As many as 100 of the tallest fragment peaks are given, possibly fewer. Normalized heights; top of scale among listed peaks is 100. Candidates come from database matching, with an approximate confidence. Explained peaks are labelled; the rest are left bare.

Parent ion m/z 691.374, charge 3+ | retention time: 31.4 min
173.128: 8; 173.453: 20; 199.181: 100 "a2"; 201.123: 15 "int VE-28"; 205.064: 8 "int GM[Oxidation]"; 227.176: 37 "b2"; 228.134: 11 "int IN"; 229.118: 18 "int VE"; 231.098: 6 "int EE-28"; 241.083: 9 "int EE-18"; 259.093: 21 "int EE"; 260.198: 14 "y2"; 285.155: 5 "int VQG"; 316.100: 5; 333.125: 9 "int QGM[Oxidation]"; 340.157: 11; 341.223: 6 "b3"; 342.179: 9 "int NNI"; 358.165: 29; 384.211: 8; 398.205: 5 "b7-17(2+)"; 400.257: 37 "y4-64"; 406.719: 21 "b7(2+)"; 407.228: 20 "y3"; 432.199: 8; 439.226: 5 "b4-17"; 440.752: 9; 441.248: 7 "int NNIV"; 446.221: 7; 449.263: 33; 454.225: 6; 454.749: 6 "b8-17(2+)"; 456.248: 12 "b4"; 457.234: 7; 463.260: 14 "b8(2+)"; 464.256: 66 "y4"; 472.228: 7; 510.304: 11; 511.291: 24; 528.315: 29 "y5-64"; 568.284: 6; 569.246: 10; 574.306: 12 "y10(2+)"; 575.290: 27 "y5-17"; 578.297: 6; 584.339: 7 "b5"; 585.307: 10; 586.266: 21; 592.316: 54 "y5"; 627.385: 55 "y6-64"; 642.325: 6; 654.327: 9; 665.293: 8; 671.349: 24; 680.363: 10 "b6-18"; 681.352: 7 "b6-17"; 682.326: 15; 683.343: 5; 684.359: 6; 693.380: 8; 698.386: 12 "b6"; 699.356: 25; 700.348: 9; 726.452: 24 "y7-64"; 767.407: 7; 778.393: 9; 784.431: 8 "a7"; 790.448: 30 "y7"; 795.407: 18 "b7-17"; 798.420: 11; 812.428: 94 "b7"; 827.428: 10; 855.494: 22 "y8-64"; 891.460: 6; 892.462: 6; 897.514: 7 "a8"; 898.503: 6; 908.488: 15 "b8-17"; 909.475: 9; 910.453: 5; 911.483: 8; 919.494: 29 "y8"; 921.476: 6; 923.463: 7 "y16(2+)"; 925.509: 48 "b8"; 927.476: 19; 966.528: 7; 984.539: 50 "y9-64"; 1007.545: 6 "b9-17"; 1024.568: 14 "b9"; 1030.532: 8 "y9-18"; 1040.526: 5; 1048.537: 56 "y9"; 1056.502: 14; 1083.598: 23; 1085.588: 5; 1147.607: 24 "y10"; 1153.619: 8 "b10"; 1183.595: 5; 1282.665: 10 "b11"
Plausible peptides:
1) LINDKNNIVEEVVQGM[Oxidation]IK (prob. 99%)
PTMs: oxidation on M16
Share of listed intensity explained: 69%
Protein match: phosphoenolpyruvate--glycerone phosphotransferase (dhaK, D5RCT7)
Species: Fusobacterium nucleatum
Neutral mass: 2071.100 Da
Residues the ladder does not order: I17-K18

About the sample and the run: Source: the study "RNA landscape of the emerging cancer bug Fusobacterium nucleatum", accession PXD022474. Organism: Fusobacterium nucleatum subsp. nucleatum ATCC 23726. Experimental condition: strain: ATCC 23726. The proteins underwent trypsin digestion. The instrument was Orbitrap Fusion, and the fragmentation method was HCD.